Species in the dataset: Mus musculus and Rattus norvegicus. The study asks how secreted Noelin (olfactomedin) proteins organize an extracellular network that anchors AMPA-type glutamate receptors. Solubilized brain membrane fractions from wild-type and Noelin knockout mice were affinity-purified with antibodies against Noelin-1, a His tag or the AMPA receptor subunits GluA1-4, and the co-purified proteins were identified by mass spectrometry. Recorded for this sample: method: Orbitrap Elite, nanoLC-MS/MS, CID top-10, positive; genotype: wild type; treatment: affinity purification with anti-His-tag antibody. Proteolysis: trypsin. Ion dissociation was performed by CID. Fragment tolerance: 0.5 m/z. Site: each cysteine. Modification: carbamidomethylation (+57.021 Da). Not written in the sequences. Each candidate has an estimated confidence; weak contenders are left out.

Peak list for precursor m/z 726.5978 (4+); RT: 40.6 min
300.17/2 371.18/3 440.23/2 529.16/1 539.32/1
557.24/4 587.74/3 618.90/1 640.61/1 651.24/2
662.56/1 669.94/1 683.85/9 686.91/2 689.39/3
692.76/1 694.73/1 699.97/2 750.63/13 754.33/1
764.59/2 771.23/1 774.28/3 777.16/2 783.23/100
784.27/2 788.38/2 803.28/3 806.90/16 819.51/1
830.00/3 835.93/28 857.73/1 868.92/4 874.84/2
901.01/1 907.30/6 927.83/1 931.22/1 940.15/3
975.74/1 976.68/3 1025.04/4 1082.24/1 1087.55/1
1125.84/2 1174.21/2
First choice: LADVSAPSGGPPPPHS(+79.97)PYSGPPSRGSPVR (more likely than not) / LADVSAPSGGPPPPHSPYSGPPSRGS(+79.97)PVR (less likely)
Fragment ions for the first candidate: 440.23 = y(4)-H2O | 557.24 = b(6) | 683.85 = y(19)³⁺ | 750.63 = y(23)-H3PO4³⁺ or y(22)³⁺ | 783.23 = y(23)³⁺ | 803.28 = y(25)-H3PO4³⁺ | 806.90 = y(24)³⁺ | 835.93 = y(25)³⁺ | 868.92 = y(26)³⁺ | 907.30 = y(27)³⁺